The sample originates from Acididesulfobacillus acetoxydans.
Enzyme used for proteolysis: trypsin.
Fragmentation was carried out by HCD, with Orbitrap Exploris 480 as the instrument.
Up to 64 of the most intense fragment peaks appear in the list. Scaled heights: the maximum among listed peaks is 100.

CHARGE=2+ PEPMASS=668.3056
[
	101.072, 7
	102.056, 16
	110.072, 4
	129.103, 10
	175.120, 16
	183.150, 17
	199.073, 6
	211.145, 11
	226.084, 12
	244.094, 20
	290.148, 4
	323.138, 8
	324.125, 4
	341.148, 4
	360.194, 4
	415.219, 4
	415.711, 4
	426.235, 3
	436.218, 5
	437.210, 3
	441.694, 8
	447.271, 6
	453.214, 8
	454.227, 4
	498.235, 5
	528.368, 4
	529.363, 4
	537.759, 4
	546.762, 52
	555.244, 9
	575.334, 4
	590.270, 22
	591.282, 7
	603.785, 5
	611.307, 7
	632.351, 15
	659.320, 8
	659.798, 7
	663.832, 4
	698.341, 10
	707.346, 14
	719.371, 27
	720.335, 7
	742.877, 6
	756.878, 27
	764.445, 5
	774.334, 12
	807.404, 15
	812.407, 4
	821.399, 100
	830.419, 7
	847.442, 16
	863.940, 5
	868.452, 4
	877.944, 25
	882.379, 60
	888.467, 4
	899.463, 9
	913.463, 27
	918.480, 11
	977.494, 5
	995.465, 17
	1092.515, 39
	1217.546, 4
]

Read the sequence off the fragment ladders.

The precursor, m/z 668.3056 with charge state 2+, has neutral mass 1334.597 Da.

y ladder as read from the C-terminus, with water plus a proton (19.018) as the base:
y1 175.120: +156.102 = R
y2 290.148: +115.028 = D
y3 453.214: +163.066 = Y
y4 590.270: +137.056 = H
y6 882.379: +292.109 = maybe E + Y; order not shown
y7 995.465: +113.086 = L/I
y8 1092.515: +97.050 = P
Subtracting the last y ion from MH+: 243.09 = maybe D + Q, or E + N, or G + W; order not shown

b series, reading in from the N-terminus, initial value a proton (1.007):
b2 244.094: +243.087 = maybe D + Q, or E + N, or G + W; order not shown
b3 341.148: +97.054 = P

Result: {243.087}PL{292.109}HYDR, incomplete where a mass is shown. L is written for L/I.

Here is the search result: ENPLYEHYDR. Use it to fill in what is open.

243.087 = EN (calculated 243.086)
292.109 = YE (calculated 292.106)
The whole peptide comes to 1334.589 Da, against 1334.597 measured.

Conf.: secure
Ions assigned: 102.056 -> a1, 110.072 -> Imm-H, 175.120 -> y1, 183.150 -> int(PL-28), 211.145 -> int(PL), 226.084 -> b2-18, 244.094 -> b2, 290.148 -> y2, 323.138 -> b3-18, 341.148 -> b3, 436.218 -> b4-18, 437.210 -> b4-17, 441.694 -> y6^2+, 453.214 -> y3, 498.235 -> y7^2+, 537.759 -> y8-18^2+, 546.762 -> y8^2+, 590.270 -> y4, 603.785 -> y9^2+, 659.798 -> prec-17^2+, 882.379 -> y6, 995.465 -> y7, 1092.515 -> y8
Likely also present: NGRTETDGRPELSVEIAQSGQSGRK [z=4] - 447.271 -> y4, 632.351 -> y6, 847.442 -> y8, 918.480 -> y9